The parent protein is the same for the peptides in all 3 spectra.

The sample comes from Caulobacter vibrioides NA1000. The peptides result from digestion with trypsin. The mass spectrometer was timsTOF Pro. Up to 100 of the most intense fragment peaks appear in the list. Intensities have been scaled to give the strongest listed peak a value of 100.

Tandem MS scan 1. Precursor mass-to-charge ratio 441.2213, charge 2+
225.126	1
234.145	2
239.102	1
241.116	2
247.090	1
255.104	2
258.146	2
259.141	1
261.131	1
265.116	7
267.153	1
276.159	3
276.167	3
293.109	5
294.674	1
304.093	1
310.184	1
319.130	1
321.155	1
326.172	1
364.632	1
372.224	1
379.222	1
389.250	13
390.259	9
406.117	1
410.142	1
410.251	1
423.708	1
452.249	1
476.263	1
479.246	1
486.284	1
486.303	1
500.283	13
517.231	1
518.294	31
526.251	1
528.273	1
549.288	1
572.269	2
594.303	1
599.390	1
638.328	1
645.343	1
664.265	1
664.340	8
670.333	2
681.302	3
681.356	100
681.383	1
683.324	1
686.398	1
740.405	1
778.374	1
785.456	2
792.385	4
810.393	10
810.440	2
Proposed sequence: AEYEITR [99%]
Labelled peaks: 276.167: y2 +TR, 389.250: y3 +I, 518.294: y4 +E, 681.356: y5 +Y, 810.393: y6 +E, 259.141: y2-NH3, 372.224: y3-NH3, 500.283: y4-H2O, 664.340: y5-NH3, 792.385: y6-H2O

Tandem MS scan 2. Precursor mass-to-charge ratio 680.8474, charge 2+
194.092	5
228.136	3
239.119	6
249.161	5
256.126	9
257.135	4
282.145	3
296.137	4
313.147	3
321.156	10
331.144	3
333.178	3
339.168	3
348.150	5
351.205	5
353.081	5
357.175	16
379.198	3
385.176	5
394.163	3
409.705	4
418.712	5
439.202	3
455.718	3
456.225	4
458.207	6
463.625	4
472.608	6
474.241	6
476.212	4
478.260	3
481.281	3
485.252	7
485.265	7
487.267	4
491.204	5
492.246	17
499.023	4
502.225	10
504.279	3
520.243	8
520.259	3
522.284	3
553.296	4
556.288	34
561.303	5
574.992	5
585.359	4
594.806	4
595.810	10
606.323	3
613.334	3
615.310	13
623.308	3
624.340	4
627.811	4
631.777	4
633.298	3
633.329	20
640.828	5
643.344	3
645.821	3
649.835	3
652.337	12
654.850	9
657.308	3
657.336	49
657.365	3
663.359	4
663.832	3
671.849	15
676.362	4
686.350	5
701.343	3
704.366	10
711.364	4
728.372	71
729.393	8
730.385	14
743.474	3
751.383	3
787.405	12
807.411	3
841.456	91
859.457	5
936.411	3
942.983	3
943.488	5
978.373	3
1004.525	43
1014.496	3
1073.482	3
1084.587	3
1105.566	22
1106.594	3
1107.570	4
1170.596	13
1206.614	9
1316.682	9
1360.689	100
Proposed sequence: GPTTYLATAFYR [99%]
Labelled peaks: 485.252: y3 +FYR, 556.288: y4 +A, 657.336: y5 +T, 728.372: y6 +A, 841.456: y7 +L, 1004.525: y8 +Y, 1105.566: y9 +T, 553.296: y9++, 1206.614: y10 +T, 652.337: y11++ +P, 256.126: b3 +GPT, 357.175: b4 +T, 520.243: b5 +Y, 633.329: b6 +L, 704.366: b7 +A, 321.156: y2-NH3, 594.806: y10-H2O++, 339.168: b4-H2O, 502.225: b5-H2O, 615.310: b6-H2O, 686.350: b7-H2O, 787.405: b8-H2O, 228.136: a3, 492.246: a5, 676.362: a7, 671.849: precursor-H2O++, 1360.689: precursor

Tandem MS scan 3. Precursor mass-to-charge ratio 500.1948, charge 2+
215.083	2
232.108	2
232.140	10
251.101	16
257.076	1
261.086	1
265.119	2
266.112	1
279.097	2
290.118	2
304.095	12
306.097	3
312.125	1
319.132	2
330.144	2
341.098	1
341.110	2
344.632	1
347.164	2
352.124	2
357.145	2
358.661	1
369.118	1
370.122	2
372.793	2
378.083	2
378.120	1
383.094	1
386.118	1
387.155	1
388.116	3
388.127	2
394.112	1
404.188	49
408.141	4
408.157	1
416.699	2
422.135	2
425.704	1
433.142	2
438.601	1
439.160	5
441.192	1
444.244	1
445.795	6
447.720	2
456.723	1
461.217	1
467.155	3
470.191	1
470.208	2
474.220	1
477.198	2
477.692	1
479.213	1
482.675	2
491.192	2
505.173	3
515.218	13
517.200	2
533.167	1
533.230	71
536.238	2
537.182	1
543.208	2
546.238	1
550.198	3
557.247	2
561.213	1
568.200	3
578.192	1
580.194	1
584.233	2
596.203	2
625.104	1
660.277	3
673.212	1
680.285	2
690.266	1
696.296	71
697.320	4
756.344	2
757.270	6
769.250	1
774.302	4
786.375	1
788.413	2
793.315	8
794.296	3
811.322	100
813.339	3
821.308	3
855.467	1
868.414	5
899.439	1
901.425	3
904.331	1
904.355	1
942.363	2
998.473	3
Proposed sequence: GMDYEGDGR [99%]
Labelled peaks: 232.140: y2 +GR, 347.164: y3 +D, 404.188: y4 +G, 533.230: y5 +E, 696.296: y6 +Y, 811.322: y7 +D, 942.363: y8 +M, 304.095: b3 +GMD, 467.155: b4 +Y, 596.203: b5 +E, 330.144: y3-NH3, 515.218: y5-H2O, 793.315: y7-H2O, 794.296: y7-NH3, 578.192: b5-H2O, 491.192: precursor-H2O++, 251.101: internal-DY-CO, 279.097: internal-DY, 408.141: internal-DYE

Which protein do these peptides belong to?
TonB-dependent receptor (CCNA_00858, A0A0H3C6P3).

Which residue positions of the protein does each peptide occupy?
GMDYEGDGR (272-280), AEYEITR (330-336), GPTTYLATAFYR (538-549).

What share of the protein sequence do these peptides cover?
28 of 737 amino acid residues (4%).